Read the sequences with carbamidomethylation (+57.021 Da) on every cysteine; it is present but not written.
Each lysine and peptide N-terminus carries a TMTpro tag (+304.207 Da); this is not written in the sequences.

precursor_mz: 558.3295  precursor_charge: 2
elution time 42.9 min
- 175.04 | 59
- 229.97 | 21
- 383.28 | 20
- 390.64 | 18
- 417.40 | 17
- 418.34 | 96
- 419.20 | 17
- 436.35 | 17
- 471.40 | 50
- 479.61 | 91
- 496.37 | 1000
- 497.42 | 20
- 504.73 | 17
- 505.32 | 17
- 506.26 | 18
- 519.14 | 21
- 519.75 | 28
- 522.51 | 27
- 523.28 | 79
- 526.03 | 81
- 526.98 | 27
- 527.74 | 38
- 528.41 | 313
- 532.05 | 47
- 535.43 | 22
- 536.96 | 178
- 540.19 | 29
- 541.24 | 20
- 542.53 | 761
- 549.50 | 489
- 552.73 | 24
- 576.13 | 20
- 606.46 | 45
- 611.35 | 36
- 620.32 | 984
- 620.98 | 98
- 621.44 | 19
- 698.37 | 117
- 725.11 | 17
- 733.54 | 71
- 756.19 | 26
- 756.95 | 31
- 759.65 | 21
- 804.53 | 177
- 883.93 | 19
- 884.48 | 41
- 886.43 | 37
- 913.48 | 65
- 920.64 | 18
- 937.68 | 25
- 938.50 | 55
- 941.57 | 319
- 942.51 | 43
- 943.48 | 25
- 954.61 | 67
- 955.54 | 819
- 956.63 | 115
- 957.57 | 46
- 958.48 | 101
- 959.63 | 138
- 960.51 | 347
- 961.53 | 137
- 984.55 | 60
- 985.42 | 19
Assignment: SVELAHR 70%
Marked peaks:
175.04	y1
383.28	y3
496.37	y4
497.42	y4 isotope
549.50	parent-H2O++
620.32	b3
733.54	b4
804.53	b5
941.57	b6
942.51	b6 isotope

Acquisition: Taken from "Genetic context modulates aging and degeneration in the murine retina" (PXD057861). Taxonomy: Mus musculus. Sample details: material: retina; mixed conditions: nine mouse strains at 4, 12 and 18 months, both sexes, plus pooled carrier channel. The peptides result from digestion with trypsin. Setup: Orbitrap Eclipse, CID. Fragment tolerance: 0.5 m/z.